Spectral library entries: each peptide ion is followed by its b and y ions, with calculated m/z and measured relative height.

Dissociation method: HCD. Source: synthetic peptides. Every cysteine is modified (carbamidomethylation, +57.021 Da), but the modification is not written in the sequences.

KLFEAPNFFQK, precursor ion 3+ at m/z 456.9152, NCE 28
147.1128	16	y(1)
242.1863	6	b(2)
259.6523	5	b(4) 2+
275.1714	20	y(2)
285.1577	6	y(4) 2+
343.6972	1	b(6) 2+
389.2547	16	b(3)
390.7056	78	y(6) 2+
422.2398	47	y(3)
426.2242	3	y(7) 2+
474.2529	1	b(8) 2+
518.2973	61	b(4)
569.3082	52	y(4)
589.3344	100	b(5)
683.3511	45	y(5)
686.3872	3	b(6)
780.4039	36	y(6)
800.4301	22	b(7)
851.4410	2	y(7)
947.4985	3	b(8)

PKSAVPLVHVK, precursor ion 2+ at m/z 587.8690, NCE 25
147.1128	14	y(1)
226.1550	57	b(2)
246.1812	5	y(2)
313.1870	6	b(3)
383.2401	11	y(3)
384.2242	8	b(4)
465.2820	14	b(9) 2+
482.3085	3	y(4)
483.2926	46	b(5)
514.8162	14	b(10) 2+
539.3426	30	y(10) 2+
595.3926	3	y(5)
692.4454	76	y(6)
791.5138	16	y(7)
792.4978	6	b(8)
862.5509	14	y(8)
929.5567	5	b(9)
949.5829	100	y(9)
1077.6779	3	y(10)

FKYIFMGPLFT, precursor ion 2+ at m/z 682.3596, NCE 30
120.0655	39	y(1)
267.1339	100	y(2)
276.1707	47	b(2)
439.2340	25	b(3)
444.2278	5	b(7) 2+
477.2708	25	y(4)
492.7542	6	b(8) 2+
534.2922	26	y(5)
552.3181	42	b(4)
608.8254	10	y(10) 2+
665.3327	20	y(6)
699.3865	13	b(5)
812.4011	15	y(7)
830.4269	26	b(6)
887.4484	38	b(7)
984.5012	14	b(8)
1097.5852	85	b(9)
1244.6537	12	b(10)

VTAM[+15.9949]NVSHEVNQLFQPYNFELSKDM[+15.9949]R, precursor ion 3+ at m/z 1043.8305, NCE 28
175.1190	6	y(1)
201.1234	13	b(2)
322.1544	52	y(2)
419.1959	5	b(4)
437.1813	7	y(3)
533.2388	6	b(5)
542.7582	7	b(10) 2+
578.2768	7	y(9) 2+
599.7797	33	b(11) 2+
632.3073	13	b(6)
652.3083	23	y(5)
663.8090	97	b(12) 2+
708.3348	81	y(11) 2+
720.3510	37	b(13) 2+
765.3923	14	y(6)
772.3641	7	y(12) 2+
793.8852	12	b(14) 2+
845.8983	10	y(13) 2+
856.3982	8	b(8)
894.4349	21	y(7)
985.4407	21	b(9)
1023.4911	18	y(16) 2+
1041.5034	13	y(8)
1044.9940	32	b(18) 2+
1084.5092	35	b(10)
1155.5463	20	y(9)
1198.5521	19	b(11)
1239.5916	6	b(21) 2+
1249.5920	11	y(20) 2+
1318.6096	7	y(10)
1326.6107	20	b(12)
1404.6685	7	b(24) 2+
1415.6624	100	y(11)
1439.6947	28	b(13)
1543.7209	13	y(12)
1586.7632	16	b(14)
1690.7894	9	y(13)
1714.8218	15	b(15)

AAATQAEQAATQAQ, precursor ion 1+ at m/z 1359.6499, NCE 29
143.0815	3	b(2)
147.0764	2	y(1)
214.1186	5	b(3)
218.1135	4	y(2)
315.1663	9	b(4)
346.1721	9	y(3)
443.2249	41	b(5)
447.2198	13	y(4)
514.2620	37	b(6)
518.2569	9	y(5)
589.2940	12	y(6)
643.3046	40	b(7)
717.3526	19	y(7)
771.3632	78	b(8)
842.4003	100	b(9)
846.3952	6	y(8)
913.4374	50	b(10)
917.4323	3	y(9)
1014.4850	19	b(11)
1045.4908	2	y(10)
1142.5437	13	b(12)
1146.5386	1	y(11)
1213.5808	20	b(13)

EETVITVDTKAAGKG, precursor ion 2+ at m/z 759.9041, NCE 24
259.0925	10	b(2)
261.1557	10	y(3)
332.1928	10	y(4)
360.1401	29	b(3)
403.2299	10	y(5)
459.2086	38	b(4)
530.8035	14	y(11) 2+
531.3250	5	y(6)
572.2926	19	b(5)
580.3377	10	y(12) 2+
630.8615	33	y(13) 2+
632.3726	19	y(7)
673.3403	10	b(6)
722.3881	10	b(14) 2+
747.3995	38	y(8)
846.4680	24	y(9)
947.5156	100	y(10)
1060.5997	67	y(11)
1159.6681	14	y(12)
1258.6525	10	b(12)
1260.7158	5	y(13)

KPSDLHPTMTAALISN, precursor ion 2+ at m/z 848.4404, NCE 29
133.0608	6	y(1)
220.0928	19	y(2)
226.1550	2	b(2)
333.1768	5	y(3)
428.2140	2	b(4)
446.2609	2	y(4)
504.2526	2	b(9) 2+
541.2980	2	b(5)
554.7764	6	b(10) 2+
590.2950	25	b(11) 2+
625.8135	100	b(12) 2+
678.3569	17	b(6)
682.3556	61	b(13) 2+
738.8976	21	b(14) 2+
782.4136	9	b(15) 2+
1007.4979	3	b(9)
1018.5237	2	y(10)
1108.5455	1	b(10)
1179.5826	3	b(11)
1250.6198	8	b(12)
1363.7039	10	b(13)
1476.7880	2	b(14)

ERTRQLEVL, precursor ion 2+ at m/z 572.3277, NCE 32
132.1019	14	y(1)
231.1703	20	y(2)
272.1535	3	b(4) 2+
286.1510	6	b(2)
336.1828	10	b(5) 2+
392.7249	10	b(6) 2+
457.2462	100	b(7) 2+
506.7803	39	b(8) 2+
507.8064	89	y(8) 2+
543.2997	5	b(4)
757.4567	5	y(6)
858.5043	18	y(7)

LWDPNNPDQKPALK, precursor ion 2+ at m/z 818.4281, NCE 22
147.1128	2	y(1)
300.1707	5	b(2)
415.1976	11	b(3)
428.2867	11	y(4)
556.3817	3	y(5)
611.3329	100	y(11) 2+
668.8464	33	y(12) 2+
684.4403	12	y(6)
740.3362	8	b(6)
745.3754	4	b(13) 2+
761.8860	4	y(13) 2+
896.5200	12	y(8)
952.4159	7	b(8)
1208.5695	6	b(10)
1221.6586	13	y(11)
1336.6855	5	y(12)
1489.7434	1	b(13)

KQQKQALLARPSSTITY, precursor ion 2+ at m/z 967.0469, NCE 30
182.0812	7	y(1)
257.1608	35	b(2)
283.1288	20	y(2)
385.2194	42	b(3)
513.3143	37	b(4)
641.3729	20	b(5)
712.4100	20	b(6)
768.3774	28	y(7)
769.4441	15	b(14) 2+
825.4941	22	b(7)
825.9861	93	b(15) 2+
876.5099	100	b(16) 2+
902.9995	21	y(16) 2+
924.4785	33	y(8)
938.5782	19	b(8)
995.5156	62	y(9)
1009.6153	11	b(9)
1108.5997	55	y(10)
1165.7164	32	b(10)
1221.6837	57	y(11)
1292.7208	64	y(12)
1420.7794	65	y(13)
1548.8744	27	y(14)
1676.9330	23	y(15)

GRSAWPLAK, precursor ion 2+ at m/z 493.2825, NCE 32
147.1128	46	y(1)
214.1299	3	b(2)
218.1499	62	y(2)
279.6428	12	b(5) 2+
301.1619	2	b(3)
328.1692	100	b(6) 2+
331.2340	4	y(3)
372.1990	8	b(4)
384.7112	10	b(7) 2+
420.2298	5	b(8) 2+
428.2867	27	y(4)
558.2783	100	b(5)
614.3661	3	y(5)
655.3311	4	b(6)
685.4032	2	y(6)
768.4152	64	b(7)
772.4352	5	y(7)
839.4523	41	b(8)

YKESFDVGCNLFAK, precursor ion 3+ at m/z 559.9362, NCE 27
147.1128	8	y(1)
218.1499	13	y(2)
292.1656	7	b(2)
365.2183	17	y(3)
376.6916	8	y(6) 2+
385.6714	22	b(6) 2+
405.2024	11	y(7) 2+
421.2082	12	b(3)
435.2056	5	b(7) 2+
454.7366	8	y(8) 2+
463.7163	1	b(8) 2+
478.3024	8	y(4)
508.2402	3	b(4)
592.3453	26	y(5)
600.7531	1	b(10) 2+
655.3086	4	b(5)
657.2952	1	b(11) 2+
752.3760	29	y(6)
757.8690	4	y(13) 2+
770.3356	71	b(6)
809.3975	100	y(7)
869.4039	9	b(7)
908.4658	10	y(8)
926.4254	3	b(8)
1023.4928	3	y(9)
1086.4561	1	b(9)
1200.4990	1	b(10)

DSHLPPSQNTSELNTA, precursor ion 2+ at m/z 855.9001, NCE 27
191.1026	35	y(2)
305.1456	21	y(3)
340.1252	87	b(3)
418.2296	8	y(4)
453.2092	100	b(4)
539.2516	10	b(10) 2+
550.2620	11	b(5)
647.2889	24	b(12) 2+
703.8309	21	b(13) 2+
734.3468	8	b(7)
760.8524	22	b(14) 2+
798.3867	6	y(15) 2+
811.3763	64	b(15) 2+
862.4053	17	b(8)
976.4483	9	b(9)
1077.4960	15	b(10)
1164.5280	8	b(11)
1258.5909	12	y(12)
1293.5706	30	b(12)
1406.6547	26	b(13)

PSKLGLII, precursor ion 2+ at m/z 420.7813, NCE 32
132.1019	72	y(1)
185.0921	11	b(2)
245.1860	30	y(2)
298.6920	22	b(6) 2+
313.1870	47	b(3)
355.2340	10	b(7) 2+
426.2711	17	b(4)
483.2926	22	b(5)
596.3766	100	b(6)
656.4705	9	y(6)
709.4607	29	b(7)
743.5026	35	y(7)